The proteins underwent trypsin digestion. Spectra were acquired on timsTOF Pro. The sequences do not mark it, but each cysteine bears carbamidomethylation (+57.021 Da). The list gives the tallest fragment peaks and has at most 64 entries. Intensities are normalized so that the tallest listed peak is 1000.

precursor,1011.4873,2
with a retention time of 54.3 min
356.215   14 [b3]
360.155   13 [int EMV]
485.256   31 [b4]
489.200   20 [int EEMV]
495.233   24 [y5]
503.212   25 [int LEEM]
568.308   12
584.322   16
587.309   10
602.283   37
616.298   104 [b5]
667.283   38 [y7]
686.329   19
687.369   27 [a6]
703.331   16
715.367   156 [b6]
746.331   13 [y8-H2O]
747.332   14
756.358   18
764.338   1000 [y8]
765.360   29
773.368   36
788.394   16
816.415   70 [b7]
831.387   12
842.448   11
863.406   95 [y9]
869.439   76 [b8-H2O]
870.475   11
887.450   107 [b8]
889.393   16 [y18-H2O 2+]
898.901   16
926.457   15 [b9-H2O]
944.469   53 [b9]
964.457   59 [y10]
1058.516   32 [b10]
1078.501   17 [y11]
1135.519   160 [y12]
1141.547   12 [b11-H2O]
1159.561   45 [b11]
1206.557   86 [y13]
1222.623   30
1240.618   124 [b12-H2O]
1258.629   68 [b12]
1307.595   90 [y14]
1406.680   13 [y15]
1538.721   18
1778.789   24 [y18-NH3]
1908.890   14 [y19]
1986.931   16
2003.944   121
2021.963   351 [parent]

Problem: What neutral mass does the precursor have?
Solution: The neutral mass is 2020.960 Da, from (m/z − 1.00728) × 2.

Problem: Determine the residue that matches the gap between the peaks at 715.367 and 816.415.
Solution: The step is 101.048; threonine (T) has residue mass 101.048 and matches it.

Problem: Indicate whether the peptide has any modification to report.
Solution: No, none.

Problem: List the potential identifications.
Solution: ILEEMVTAGNTVPGDSSSSK
Chance of being right: 99%

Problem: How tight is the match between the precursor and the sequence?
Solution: From the calculated m/z, 1011.4884, an error of -1.1 ppm follows.

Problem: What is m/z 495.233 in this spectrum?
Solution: The ion y5 gives the peak at m/z 495.233; it corresponds to the last 5 residues (SSSSK), charge 1+.

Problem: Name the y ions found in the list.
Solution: y5, y7, y8, y9, y10, y11, y12, y13, y14, y15 and y19.

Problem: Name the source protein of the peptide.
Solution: Fibronectin (A0A8C2EHL3, Cyprinus carpio), residues 2301 to 2320 (shared; other genes: 15).